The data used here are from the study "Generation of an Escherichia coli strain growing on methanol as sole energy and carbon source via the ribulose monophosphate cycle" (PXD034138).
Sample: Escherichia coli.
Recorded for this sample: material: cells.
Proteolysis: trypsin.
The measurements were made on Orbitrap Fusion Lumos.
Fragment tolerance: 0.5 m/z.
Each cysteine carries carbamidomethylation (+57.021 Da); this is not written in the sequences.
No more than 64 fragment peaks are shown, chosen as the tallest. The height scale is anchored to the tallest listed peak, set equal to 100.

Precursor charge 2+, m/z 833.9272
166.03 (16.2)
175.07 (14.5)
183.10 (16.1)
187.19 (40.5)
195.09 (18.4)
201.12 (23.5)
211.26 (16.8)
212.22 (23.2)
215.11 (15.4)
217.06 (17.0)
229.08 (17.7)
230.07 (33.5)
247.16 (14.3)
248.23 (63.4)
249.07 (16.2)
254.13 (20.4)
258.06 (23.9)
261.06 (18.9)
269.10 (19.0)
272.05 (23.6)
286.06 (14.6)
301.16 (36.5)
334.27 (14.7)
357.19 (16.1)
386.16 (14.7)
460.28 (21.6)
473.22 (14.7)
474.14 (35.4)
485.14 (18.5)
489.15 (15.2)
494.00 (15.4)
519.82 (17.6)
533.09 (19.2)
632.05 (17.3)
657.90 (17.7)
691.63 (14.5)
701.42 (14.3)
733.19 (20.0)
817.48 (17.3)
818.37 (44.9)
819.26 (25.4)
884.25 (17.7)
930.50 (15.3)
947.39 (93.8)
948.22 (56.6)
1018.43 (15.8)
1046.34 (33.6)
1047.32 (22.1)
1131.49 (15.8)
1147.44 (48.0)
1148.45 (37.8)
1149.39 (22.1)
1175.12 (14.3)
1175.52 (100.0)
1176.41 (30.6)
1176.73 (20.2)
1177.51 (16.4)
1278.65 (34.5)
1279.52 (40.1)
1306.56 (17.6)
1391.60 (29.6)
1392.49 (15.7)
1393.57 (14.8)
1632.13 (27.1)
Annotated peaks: 248.23 (y2), 215.11 (b2), 485.14 (b4), 818.37 (b7), 947.39 (b8), 1046.34 (b9), 1175.52 (b10), 1306.56 (b11), 230.07 (y2-H2O), 1018.43 (y9-NH3), 187.19 (a2), 301.16 (a3), 474.14 (b8^2 or y4-H2O), 819.26 (b7 isotope), 948.22 (b8 isotope), 1047.32 (b9 isotope), 1176.41 (b10 isotope)
Peptide call: TINRFGEEVEMITK (near certain)
Molecular formula: C72H119N19O24S
Mass error: +0.1 ppm
Intensity explained: 42%
Bonds covered: 8 of 13
Protein's organism: Escherichia coli
Observed mass: 1665.840 Da